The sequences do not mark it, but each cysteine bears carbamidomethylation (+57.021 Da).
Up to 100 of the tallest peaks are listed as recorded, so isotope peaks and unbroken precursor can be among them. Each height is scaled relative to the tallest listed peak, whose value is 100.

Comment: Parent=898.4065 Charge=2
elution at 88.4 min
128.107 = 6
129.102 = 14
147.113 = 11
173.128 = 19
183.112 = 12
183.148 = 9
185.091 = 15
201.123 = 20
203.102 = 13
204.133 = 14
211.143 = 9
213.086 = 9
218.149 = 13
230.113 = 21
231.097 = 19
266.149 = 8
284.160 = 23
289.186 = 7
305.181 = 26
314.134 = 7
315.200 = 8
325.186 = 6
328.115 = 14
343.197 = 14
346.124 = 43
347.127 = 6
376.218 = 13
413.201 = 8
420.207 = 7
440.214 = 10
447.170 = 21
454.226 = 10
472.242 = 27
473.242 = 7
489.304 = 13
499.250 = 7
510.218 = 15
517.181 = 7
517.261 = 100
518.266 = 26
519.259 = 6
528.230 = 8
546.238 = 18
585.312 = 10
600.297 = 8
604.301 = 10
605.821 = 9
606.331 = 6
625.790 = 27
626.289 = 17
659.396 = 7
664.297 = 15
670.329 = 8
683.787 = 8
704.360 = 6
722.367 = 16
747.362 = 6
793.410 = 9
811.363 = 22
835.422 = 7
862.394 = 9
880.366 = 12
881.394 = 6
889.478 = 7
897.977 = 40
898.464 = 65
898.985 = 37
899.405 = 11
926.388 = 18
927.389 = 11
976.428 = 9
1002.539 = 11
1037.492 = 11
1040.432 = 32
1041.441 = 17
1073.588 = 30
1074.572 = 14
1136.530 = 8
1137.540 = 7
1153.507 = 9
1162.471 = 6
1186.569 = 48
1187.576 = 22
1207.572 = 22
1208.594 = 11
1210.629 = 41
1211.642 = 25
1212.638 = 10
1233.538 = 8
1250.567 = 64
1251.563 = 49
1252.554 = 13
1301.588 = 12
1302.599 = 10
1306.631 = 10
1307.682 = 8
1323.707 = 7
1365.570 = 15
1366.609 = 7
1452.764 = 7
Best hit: VTTEDPLNDFM(ox)PDTGK (confidence 99%)
Formula: C76H118N18O30S; Calculated monoisotopic mass: 1794.7982 Da; Error: +0.1 ppm; Share of listed intensity explained: 51%; Backbone bonds with an ion: 12 of 15; Organism: Bacillus atrophaeus; Measured neutral mass: 1794.798 Da
Labelled peaks: y1-H2O = 129.102; y1 = 147.113; a2 = 173.128; b2-H2O = 183.112; b2 = 201.123; y2 = 204.133; b3-H2O = 284.160; y3 = 305.181; PDT internal = 314.134; PLN internal = 325.186; TED-H2O internal = 328.115; TED internal = 346.124; TED internal 13C = 347.127; b4-H2O = 413.201; y4 = 420.207; DPLN internal = 440.214; TTED internal = 447.170; y5-H2O = 499.250; y5 = 517.261; y5 13C = 518.266; b5-H2O = 528.230; b5 = 546.238; y6-CH4SO = 600.297; y11^2 = 625.790; y11^2 13C = 626.289; y6 = 664.297; y7-CH4SO = 747.362; y7 = 811.363; y8-CH4SO = 862.394; y8 = 926.388; y8 13C = 927.389; y9-CH4SO = 976.428; y9 = 1040.432; y9 13C = 1041.441; y10 = 1153.507; y11-CH4SO = 1186.569; y11-CH4SO 13C = 1187.576; y11-NH3 = 1233.538; y11 = 1250.567; y11 13C = 1251.563; y12-CH4SO = 1301.588; y12-CH4SO 13C = 1302.599
Probable second peptide in the scan: TGAIEIHADEVAVLSAAK [z=2] - y2 = 218.149; b3 = 230.113; y3 = 289.186; b4 = 343.197; y4 = 376.218; b5 = 472.242; y5 = 489.304; y10 = 1002.539; b10 = 1037.492; y14 = 1452.764

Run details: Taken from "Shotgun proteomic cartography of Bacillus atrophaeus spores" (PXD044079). Species: Bacillus atrophaeus ATCC 9372. Sample details: strain: ATCC 9372; material: spores; extract: SDS-PAGE single band, trypsin digest. Proteolytic enzyme: trypsin. Spectra were acquired on Q Exactive HF.